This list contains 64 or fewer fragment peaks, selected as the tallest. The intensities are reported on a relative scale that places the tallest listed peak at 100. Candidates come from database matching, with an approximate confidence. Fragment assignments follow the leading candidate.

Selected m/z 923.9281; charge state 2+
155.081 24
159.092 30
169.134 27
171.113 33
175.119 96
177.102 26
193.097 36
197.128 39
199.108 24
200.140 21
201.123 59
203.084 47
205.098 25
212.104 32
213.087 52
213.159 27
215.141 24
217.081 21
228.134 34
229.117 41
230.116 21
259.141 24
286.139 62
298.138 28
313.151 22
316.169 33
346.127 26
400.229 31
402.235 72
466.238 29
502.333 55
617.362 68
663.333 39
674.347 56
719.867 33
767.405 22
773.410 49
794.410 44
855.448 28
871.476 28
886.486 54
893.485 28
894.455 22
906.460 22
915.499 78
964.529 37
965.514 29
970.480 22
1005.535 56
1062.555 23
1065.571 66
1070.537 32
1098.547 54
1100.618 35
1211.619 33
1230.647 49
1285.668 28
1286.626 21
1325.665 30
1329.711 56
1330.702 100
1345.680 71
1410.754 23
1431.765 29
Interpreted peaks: 175.119 y1, 217.081 b2, 346.127 b3, 466.238 y4, 794.410 y7, 893.485 y8, 964.529 y9, 1065.571 y10, 1211.619 y11-NH3, 1285.668 y12
Call: TDETDGYTAVQVTFGSR [high, 99%]
Mods: none | Calculated mass: 1845.8381 Da | Precursor error: +1.9 ppm | Intensity explained: 16% | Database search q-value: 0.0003 | From protein: Large ribosomal subunit protein uL3 (rplC, Q1LI37) | Position in protein: 40-56 | Organism: Cupriavidus metallidurans

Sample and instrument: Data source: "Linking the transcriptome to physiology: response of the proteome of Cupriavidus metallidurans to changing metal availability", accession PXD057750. The sample under study is from Cupriavidus metallidurans CH34. Sample details: medium: Tris-buffered mineral salt medium with sodium gluconate. The protease used was trypsin. Instrument = Orbitrap Exploris 480; fragmentation = HCD.